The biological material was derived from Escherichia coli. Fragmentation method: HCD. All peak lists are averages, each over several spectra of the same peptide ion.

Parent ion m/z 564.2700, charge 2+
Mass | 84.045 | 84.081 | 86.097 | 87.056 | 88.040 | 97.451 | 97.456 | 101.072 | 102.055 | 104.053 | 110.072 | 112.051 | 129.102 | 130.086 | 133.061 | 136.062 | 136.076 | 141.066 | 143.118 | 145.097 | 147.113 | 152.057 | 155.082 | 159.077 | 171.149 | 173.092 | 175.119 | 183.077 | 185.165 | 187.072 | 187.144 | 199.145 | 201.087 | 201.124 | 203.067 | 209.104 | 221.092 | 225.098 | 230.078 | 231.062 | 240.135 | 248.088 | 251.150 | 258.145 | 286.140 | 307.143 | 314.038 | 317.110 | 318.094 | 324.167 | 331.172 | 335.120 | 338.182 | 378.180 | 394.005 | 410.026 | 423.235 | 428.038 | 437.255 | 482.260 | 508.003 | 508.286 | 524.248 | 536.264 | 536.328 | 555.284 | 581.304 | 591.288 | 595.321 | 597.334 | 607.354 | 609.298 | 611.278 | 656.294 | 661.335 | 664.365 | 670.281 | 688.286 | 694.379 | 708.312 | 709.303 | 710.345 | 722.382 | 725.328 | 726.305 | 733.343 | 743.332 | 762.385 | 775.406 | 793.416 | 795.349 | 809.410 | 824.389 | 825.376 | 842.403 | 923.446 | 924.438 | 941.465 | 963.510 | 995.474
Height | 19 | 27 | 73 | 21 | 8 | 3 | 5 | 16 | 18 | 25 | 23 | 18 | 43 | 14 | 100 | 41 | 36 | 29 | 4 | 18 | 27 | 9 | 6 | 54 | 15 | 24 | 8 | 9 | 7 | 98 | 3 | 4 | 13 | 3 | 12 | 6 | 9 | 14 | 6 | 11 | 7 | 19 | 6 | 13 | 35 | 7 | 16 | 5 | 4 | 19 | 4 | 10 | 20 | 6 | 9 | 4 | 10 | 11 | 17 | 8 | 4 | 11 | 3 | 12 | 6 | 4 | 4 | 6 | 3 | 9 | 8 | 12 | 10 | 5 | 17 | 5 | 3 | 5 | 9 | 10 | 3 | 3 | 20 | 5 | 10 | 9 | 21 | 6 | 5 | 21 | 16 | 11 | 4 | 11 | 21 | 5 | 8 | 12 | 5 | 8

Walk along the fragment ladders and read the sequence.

The precursor's neutral mass is 1126.525 Da, given m/z 564.2700 and charge 2+.

y series | from C-terminus | start H2O + H+ (19.018):
y1 133.061: +114.043 = N
y2 248.088: +115.027 = D
y3 335.120: +87.032 = S
y 656.294: +321.174 = a stretch of undetermined residues
y 743.332: +87.038 = S
y 842.403: +99.071 = V
y 941.465: +99.062 = V
Last y ion to MH+: 186.07 = a gap that fits W, or A + D, or E + G (order open)

Reading from the N-terminal end, the b series starts at a proton (1.007):
b 187.072: +186.065 = a gap that fits W, or A + D, or E + G (order open)
b 286.140: +99.068 = V
b 609.298: +323.158 = a gap that fits H + W (order open)
b 722.382: +113.084 = L/I
b 793.416: +71.034 = A
b 995.474: +202.058 = a gap that fits A + M, or C + V, or D + S (order open)
Gap between the last b ion and the whole peptide (MH+, less water): 114.05 = N

Across the two ladders, b 609.298 to the complement of y 656.294: 137.05 = H

Result: <gap 186.065>VVSHLASDN, incomplete where a mass is shown. Each L may be isoleucine.

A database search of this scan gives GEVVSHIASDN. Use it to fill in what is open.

186.065 = GE (calculated 186.064)
Total: 1126.525 Da calculated, 1126.525 Da from the precursor.

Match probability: 0.99
Interpreted peaks:
- 133.061: y1+
- 187.072: b2+
- 86.097: immonium L/I
- 159.077: a2+
- 286.140: b3+
- 110.072: immonium H
- 743.332: y7+
- 842.403: y8+
- 87.056: immonium N
- 793.416: b8+
- 338.182: int. SHI
- 722.382: b7+
- 324.167: int. VSH
- 84.045: immonium E-H2O
- 248.088: y2+
- 102.055: immonium E
- 437.255: int. VSHI
- 171.149: int. VV-CO
- 225.098: int. SH
- 258.145: a3+
- 941.465: y9+
- 203.067: int. SD
- 609.298: b6+
- 825.376: y8-NH3+
- 231.062: y2-NH3+
- 335.120: y3+
- 726.305: y7-NH3+
- 423.235: int. VVSH
- 694.379: a7+
- 88.040: immonium D
- 924.438: y9-NH3+
- 995.474: b10+
- 251.150: int. HI
- 591.288: b6-H2O+
- 230.078: y2-H2O+
- 725.328: y7-H2O+
- 317.110: y3-H2O+
- 775.406: b8-H2O+
- 656.294: y6+
- 318.094: y3-NH3+
- 199.145: int. VV
- 581.304: a6+
- 824.389: y8-H2O+